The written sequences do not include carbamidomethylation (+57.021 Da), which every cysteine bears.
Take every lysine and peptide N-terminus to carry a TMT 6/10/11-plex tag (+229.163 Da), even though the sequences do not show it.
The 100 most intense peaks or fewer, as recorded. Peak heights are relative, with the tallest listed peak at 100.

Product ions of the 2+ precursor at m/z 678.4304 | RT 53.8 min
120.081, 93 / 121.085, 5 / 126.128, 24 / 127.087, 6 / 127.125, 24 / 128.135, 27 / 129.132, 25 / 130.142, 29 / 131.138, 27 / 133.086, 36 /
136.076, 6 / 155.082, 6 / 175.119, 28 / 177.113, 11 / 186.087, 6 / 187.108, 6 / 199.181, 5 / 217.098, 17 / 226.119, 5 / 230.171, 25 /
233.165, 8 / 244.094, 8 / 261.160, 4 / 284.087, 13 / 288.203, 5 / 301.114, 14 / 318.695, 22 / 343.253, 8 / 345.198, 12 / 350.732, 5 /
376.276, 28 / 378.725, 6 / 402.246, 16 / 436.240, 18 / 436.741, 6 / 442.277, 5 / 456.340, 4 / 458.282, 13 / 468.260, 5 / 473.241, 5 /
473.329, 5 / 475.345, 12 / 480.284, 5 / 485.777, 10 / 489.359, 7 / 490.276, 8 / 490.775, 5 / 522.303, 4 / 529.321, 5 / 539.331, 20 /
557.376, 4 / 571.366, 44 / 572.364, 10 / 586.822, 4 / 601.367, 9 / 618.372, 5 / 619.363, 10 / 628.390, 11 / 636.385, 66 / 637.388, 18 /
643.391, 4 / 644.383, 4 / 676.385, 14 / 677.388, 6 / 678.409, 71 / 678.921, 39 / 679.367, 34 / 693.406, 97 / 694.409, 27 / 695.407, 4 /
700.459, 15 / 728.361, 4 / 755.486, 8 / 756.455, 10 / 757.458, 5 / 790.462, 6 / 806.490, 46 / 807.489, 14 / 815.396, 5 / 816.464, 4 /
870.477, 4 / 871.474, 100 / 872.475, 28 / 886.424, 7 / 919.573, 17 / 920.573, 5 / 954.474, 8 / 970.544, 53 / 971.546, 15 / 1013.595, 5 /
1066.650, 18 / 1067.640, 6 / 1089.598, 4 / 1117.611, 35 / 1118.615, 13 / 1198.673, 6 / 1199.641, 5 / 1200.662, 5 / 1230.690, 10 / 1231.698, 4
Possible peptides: {"LLALDALLER": "60%", "other": "40%"}
Precursor neutral mass: 1354.846 Da
Annotation: 175.119 y(1)+; 601.367 y(5)+; 1013.595 y(9)+; 343.253 b(1)+; 456.340 b(2)+; 755.486 b(5)+; 230.171 cleaved tag; 126.128 reporter; 127.125 reporter; 128.135 reporter; 129.132 reporter; 130.142 reporter; 131.138 reporter
Looks chimeric with: DLLGQDVFLIGPPGPLR (3+), giving 288.203 y(2)+; 442.277 y(4)+; 458.282 b(2)+; 539.331 y(5)+; 571.366 b(3)+; 628.390 b(4)+; 636.385 y(6)+; 693.406 y(7)+; 806.490 y(8)+; 871.474 b(6)+; 919.573 y(9)+; 970.544 b(7)+; 1117.611 b(8)+; 1230.690 b(9)+

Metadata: Organism(s): Rattus norvegicus. Recorded for this sample: material: adenohypophysis; multiplexed conditions: negative control and GnRH (gonadorelin) treated. The peptides come from proteins digested with trypsin. Precursors were fragmented using HCD; instrument: Q Exactive HF.